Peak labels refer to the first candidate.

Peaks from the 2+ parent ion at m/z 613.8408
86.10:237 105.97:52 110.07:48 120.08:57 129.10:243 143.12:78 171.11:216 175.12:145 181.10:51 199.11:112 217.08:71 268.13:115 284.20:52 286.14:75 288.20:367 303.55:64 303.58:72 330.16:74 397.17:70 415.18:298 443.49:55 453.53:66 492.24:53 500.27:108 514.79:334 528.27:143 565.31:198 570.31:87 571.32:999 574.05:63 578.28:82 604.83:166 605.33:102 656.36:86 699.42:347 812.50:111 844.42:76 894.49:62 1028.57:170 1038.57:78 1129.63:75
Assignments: y1 +R 175.12, y2 +L 288.20, y5 +PGE 571.32, y6 +K 699.42, y7 +L 812.50, y9 +SE 1028.57, y9++ 514.79, y10 +T 1129.63, y10++ 565.31, b2 +PT 199.11, b3 +S 286.14, b4 +E 415.18, b5 +L 528.27, b6 +K 656.36, b2-H2O 181.10, b3-H2O 268.13, b4-H2O 397.17, a2 171.11, a5 500.27, parent-H2O++ 604.83, parent-NH3++ 605.33, internal SE 217.08, internal SEL 330.16, immonium L/I 86.10
Putative peptide: PTSELKPGELR
Posterior probability: 99%
PTMs: none
Precursor error: +0.3 ppm
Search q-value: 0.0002
Cleavage: one end was not made by the enzyme
Stretches of unproven order: P7-E9

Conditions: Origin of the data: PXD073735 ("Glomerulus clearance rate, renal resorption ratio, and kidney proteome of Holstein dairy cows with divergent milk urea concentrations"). Sample species: Bos taurus. Conditions of this sample: strain: German Holstein; material: kidney cortex and medulla; medium: total mixed ration, 15% crude protein. The protease here was trypsin. Mass spectrometer: Q Exactive HF.